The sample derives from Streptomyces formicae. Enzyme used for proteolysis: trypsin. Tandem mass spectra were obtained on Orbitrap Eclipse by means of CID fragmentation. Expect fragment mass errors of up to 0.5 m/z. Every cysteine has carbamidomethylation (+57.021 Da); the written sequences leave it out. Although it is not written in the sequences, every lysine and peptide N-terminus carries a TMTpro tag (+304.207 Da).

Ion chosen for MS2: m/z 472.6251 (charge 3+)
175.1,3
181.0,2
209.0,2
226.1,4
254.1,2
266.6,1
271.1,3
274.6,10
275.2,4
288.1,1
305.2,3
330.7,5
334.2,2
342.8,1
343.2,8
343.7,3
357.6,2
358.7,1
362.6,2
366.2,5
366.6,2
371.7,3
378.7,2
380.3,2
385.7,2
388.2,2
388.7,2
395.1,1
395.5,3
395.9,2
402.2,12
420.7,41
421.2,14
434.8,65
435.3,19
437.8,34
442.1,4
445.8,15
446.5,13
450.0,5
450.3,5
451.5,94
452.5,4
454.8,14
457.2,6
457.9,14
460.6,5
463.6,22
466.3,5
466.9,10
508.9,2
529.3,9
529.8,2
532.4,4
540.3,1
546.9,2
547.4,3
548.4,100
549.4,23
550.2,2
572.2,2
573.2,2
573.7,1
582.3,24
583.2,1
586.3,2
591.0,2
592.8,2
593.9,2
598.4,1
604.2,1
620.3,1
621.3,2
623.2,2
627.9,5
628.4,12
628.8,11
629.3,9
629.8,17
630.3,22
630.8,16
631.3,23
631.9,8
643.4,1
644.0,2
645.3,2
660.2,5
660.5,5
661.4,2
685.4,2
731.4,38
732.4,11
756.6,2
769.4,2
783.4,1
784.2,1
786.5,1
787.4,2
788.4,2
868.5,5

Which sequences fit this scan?
NLQAHPK (98%)

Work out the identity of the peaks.
548.4	y2
451.5	y1
434.8	b5++
731.4	b4
549.4	y2 13C
732.4	b4 13C
466.9	precursor-H2O+++
274.6	y2++
343.2	y3++
868.5	b5
660.5	b3
452.5	y1 13C
532.4	b2
685.4	y3
661.4	b3 13C

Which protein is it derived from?
Pyridoxamine 5'-phosphate oxidase N-terminal domain-containing protein (KY5_6381c, A0A291QI50), residues 59 to 65.